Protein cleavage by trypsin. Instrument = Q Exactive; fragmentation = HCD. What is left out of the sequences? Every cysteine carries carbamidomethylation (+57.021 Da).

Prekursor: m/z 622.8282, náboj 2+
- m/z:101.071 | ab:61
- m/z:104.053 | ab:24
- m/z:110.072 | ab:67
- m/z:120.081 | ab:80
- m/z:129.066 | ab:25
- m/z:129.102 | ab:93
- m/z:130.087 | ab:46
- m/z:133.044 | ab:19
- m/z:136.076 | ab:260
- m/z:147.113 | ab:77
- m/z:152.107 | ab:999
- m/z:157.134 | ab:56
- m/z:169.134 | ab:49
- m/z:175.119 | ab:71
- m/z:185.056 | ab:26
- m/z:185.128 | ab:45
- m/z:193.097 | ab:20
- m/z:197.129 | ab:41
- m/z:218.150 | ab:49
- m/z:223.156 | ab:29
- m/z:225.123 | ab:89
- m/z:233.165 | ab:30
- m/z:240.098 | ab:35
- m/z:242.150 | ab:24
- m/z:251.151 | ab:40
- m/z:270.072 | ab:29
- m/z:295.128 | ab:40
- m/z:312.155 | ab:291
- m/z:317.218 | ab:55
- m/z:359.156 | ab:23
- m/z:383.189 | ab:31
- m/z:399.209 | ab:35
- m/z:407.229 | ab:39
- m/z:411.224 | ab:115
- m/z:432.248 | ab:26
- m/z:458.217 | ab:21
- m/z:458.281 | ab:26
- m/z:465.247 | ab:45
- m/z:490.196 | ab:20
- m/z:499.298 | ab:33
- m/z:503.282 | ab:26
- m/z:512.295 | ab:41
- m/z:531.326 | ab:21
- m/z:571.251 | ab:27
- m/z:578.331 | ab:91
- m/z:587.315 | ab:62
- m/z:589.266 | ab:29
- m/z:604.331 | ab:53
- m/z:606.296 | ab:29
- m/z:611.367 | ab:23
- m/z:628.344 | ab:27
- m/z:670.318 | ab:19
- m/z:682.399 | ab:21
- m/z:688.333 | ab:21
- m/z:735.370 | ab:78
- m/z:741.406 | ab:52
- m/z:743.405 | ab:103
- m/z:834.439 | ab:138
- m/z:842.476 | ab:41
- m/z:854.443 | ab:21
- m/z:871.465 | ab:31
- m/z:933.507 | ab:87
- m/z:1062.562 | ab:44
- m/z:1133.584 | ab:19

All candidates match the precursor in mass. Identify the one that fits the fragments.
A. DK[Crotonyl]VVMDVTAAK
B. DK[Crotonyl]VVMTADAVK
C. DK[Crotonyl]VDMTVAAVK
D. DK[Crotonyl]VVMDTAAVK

Chosen: B (DK[Crotonyl]VVMTADAVK). A count of matched b and y ions gives 8 for A, 10 for B, 6 for C and 8 for D.

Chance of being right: 90%
Peak labels: y1 (147.113), y3 (317.218), y4 (432.248), y5 (503.282), y6 (604.331), y7 (735.370), y8 (834.439), y9 (933.507), b2 (312.155), b3 (411.224), y1-H2O (129.102), y1-NH3 (130.087), b2-NH3 (295.128), internal TADA (359.156), Imm-M (104.053)